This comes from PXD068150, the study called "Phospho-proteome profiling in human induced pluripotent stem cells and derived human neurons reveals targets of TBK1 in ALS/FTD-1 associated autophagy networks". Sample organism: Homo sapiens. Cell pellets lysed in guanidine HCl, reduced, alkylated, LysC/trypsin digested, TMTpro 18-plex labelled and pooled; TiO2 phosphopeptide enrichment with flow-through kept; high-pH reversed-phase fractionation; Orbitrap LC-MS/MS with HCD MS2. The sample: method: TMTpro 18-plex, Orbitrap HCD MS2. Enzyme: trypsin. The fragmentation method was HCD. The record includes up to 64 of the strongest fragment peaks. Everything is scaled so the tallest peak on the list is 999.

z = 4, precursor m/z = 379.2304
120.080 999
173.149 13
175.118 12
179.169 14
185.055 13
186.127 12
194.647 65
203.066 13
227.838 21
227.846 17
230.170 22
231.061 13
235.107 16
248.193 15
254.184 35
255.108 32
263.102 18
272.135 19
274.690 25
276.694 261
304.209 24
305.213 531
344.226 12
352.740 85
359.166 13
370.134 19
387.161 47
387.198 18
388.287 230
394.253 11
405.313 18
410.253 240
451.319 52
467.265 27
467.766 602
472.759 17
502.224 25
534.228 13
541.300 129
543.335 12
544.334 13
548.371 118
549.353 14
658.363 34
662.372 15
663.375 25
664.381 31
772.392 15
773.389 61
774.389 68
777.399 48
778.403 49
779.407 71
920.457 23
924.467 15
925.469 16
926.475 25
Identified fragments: y1 451.319; y2 548.371; y2^2 274.690; y3^2 352.740; y4^2 410.253; y5^2 467.766; y6^2 541.300; y3-NH3^2 344.226; a1 405.313; internal DD-CO 203.066; internal DD 231.061; internal FD-CO 235.107; internal FD 263.102; internal DR 272.135; internal DDR 387.161; internal FDDR 534.228; Imm-F 120.080; tag ion 305.213
Rank 1: K(tmtpro)FDDRPK(tmtpro) 95%
PTMs: a TMTpro tag on K1 and a TMTpro tag on K7
Precursor error: +1.0 ppm
Bond coverage: 6 of 6
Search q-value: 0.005
Organism: Homo sapiens
Precursor neutral mass: 1512.892 Da